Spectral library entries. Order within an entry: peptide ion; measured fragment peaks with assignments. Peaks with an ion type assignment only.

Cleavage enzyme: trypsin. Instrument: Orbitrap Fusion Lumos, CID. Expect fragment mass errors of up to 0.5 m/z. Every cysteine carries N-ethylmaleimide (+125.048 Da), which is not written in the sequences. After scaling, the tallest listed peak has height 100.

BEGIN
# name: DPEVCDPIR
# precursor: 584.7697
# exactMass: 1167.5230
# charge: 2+
(342.05; 28) (b3+)|(385.20; 28) (y3+)|(413.04; 12) (a4+)|(423.12; 4) (b4-H2O+)|(441.08; 32) (b4+)|(499.93; 9) (y4+)|(527.01; 23) (y8++)|(575.76; 34) (parent-H2O++)
(650.97; 9) (b5-H2O+)|(728.13; 100) (y5+)|(783.85; 24) (b6+)|(827.20; 30) (y6+)|(938.34; 7) (y7-H2O+)
END
Posterior probability: 99%

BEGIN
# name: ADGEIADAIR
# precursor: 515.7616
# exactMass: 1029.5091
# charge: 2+
(175.01; 5) (y1+)|(187.04; 5) (b2+)|(288.06; 5) (y2+)|(355.07; 15) (b4-H2O+)|(468.07; 11) (b5-H2O+)|(474.18; 20) (y4+)|(485.95; 26) (b5+)|(506.75; 100) (parent-H2O++)
(539.07; 6) (b6-H2O+)|(545.12; 50) (y5+)|(546.10; 6) (y5+ isotope)|(557.00; 7) (b6+)|(658.24; 28) (y6+)|(672.13; 4) (b7+)|(844.15; 11) (y8+)|(856.36; 9) (b9+)
END
Posterior probability: 99%

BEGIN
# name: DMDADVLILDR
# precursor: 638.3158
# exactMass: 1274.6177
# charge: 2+
(362.04; 30) (b3+)|(403.03; 100) (y3+)|(433.00; 20) (b4+)|(547.97; 26) (b5+)|(647.01; 32) (b6+)|(728.19; 30) (y6+)|(760.19; 79) (b7+)|(843.37; 58) (y7+)
(855.33; 14) (b8-H2O+)|(873.34; 85) (b8+)|(914.37; 35) (y8+)|(986.30; 43) (b9+)|(1029.39; 80) (y9+)
END
Posterior probability: 99%

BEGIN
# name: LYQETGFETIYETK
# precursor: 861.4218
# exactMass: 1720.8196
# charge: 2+
(540.07; 61) (y4+)|(635.17; 30) (b5+)|(692.23; 22) (b6+)|(723.09; 60) (y12++)|(736.25; 25) (y6-H2O+)|(754.20; 44) (y6+)|(839.09; 27) (b7+)|(883.31; 44) (y7+)
(1030.16; 26) (y8+)|(1052.38; 47) (b9-NH3+)|(1053.31; 25) (b9-NH3+ isotope)|(1087.42; 100) (y9+)|(1164.35; 23) (b10-H2O+)|(1182.40; 17) (b10+)|(1188.56; 81) (y10+)|(1317.56; 68) (y11+)
(1345.44; 14) (b11+)|(1575.60; 20) (b13+)
END
Posterior probability: 90%

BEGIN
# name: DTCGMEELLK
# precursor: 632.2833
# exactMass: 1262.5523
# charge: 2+
(189.07; 3) (a2+)|(217.13; 10) (b2+)|(260.23; 8) (y2+)|(373.16; 8) (y3+)|(427.00; 29) (b3-H2O+)|(445.02; 6) (b3+)|(484.00; 5) (b4-H2O+)|(502.10; 22) (b4+ or y4+)
(524.16; 100) (y8++)|(615.02; 31) (b5-H2O+)|(623.14; 41) (parent-H2O++)|(762.17; 25) (b6+ or y6+)|(819.27; 94) (y7+)|(1004.30; 10) (b8+)|(1047.30; 79) (y8+)|(1048.43; 4) (y8+ isotope)
(1099.27; 8) (b9-H2O+)|(1117.38; 34) (b9+)
END
Posterior probability: 99%

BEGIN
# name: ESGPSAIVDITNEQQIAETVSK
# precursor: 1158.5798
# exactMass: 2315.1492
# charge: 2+
(434.12; 11) (y4+)|(511.26; 15) (b6-H2O+)|(563.03; 10) (y5+)|(624.13; 20) (b7-H2O+)|(634.12; 25) (y6+)|(723.04; 20) (b8-H2O+)|(747.17; 13) (y7+)|(856.16; 11) (b9+)
(858.21; 6) (y8-NH3+)|(875.07; 12) (y8+)|(930.26; 15) (y17++)|(951.37; 22) (b10-H2O+)|(969.30; 30) (b10+)|(1003.41; 18) (y9+)|(1050.32; 14) (y20++)|(1052.55; 16) (b11-H2O+)
(1132.59; 8) (y10+)|(1246.42; 31) (y11+)|(1295.58; 6) (b13-H2O+)|(1313.51; 6) (b13+)|(1347.74; 100) (y12+)|(1460.79; 28) (y13+)|(1569.65; 6) (b15+)|(1575.66; 89) (y14+)
(1576.78; 13) (y14+ isotope)|(1664.71; 14) (b16-H2O+)|(1674.71; 56) (y15+)|(1682.65; 12) (b16+)|(1787.79; 20) (y16+)|(1858.83; 6) (y17+)|(1882.77; 9) (b18+)
END
Posterior probability: 99%